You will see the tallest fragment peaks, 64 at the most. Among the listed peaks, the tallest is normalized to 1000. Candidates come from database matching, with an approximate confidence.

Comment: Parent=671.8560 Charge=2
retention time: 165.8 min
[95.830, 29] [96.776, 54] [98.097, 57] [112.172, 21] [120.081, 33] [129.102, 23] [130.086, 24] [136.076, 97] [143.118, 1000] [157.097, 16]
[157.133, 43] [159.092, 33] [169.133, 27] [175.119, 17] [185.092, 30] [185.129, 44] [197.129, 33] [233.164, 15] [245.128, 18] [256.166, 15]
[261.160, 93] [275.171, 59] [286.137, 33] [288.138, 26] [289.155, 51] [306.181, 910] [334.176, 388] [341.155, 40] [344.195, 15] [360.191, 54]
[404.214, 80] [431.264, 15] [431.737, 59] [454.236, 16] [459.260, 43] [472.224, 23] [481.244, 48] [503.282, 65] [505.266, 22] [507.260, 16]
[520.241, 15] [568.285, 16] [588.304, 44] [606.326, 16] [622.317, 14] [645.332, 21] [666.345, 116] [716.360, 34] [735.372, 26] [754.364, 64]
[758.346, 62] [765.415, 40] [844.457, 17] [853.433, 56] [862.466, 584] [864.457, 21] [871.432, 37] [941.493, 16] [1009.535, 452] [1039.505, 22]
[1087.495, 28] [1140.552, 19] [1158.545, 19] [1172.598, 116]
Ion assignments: 275.171 = y3; 404.214 = y4; 503.282 = y5; 666.345 = y6; 765.415 = y7; 862.466 = y8; 431.737 = y8++; 1009.535 = y9; 505.266 = y9++; 1172.598 = y10; 334.176 = b2; 481.244 = b3; 129.102 = y1-H2O; 130.086 = y1-NH3; 844.457 = y8-H2O; 143.118 = a1; 306.181 = a2; 169.133 = internal-PV-CO; 197.129 = internal-PV; 245.128 = internal-FP; 286.137 = internal-VEG; 344.195 = internal-FPV; 360.191 = internal-PVY; 459.260 = internal-PVYV; 507.260 = internal-YFPV; 588.304 = internal-PVYVE; 120.081 = imm(F); 136.076 = imm(Y)
Interpretation: [+57.0215]-IYFPVYVEGAK (confidence 0.80) or something unlisted (confidence 0.20)
Precursor neutral mass: 1341.697 Da

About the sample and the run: The proteins underwent trypsin digestion. These are HCD spectra acquired on Q Exactive.